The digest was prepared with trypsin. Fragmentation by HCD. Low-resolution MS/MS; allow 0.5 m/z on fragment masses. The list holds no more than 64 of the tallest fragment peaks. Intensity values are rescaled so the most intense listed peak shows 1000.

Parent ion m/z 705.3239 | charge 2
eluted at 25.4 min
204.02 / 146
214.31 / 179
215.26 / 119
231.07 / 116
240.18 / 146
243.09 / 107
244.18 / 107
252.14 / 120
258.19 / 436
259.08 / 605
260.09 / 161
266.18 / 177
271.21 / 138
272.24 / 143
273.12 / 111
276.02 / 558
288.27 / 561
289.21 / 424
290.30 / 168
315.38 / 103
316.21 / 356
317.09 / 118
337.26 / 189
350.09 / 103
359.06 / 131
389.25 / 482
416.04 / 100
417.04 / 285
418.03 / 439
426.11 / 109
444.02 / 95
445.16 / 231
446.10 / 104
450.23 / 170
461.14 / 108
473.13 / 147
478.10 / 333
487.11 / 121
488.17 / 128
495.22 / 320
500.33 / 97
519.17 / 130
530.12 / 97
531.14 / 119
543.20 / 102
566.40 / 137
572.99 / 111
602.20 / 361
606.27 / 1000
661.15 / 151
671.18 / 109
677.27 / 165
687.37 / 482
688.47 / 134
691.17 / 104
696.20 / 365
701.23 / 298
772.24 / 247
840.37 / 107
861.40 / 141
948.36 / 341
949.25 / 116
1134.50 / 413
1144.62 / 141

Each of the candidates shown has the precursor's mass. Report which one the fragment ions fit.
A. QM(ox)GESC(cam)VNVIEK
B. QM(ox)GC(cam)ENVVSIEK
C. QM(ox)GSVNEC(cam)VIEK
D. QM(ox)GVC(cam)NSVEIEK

Answer: A (QM(ox)GESC(cam)VNVIEK).

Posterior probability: 99%
Assigned peaks: 259.08 [b2-17 or y2-17] | 276.02 [y2 or b2] | 389.25 [y3] | 444.02 [b4-18] | 445.16 [b4-17] | 488.17 [y4] | 531.14 [b5-18] | 602.20 [y5] | 691.17 [b6-18] | 696.20 [precursor-18^2] | 701.23 [y6] | 861.40 [y7] | 948.36 [y8] | 949.25 [y8 isotope] | 1134.50 [y10]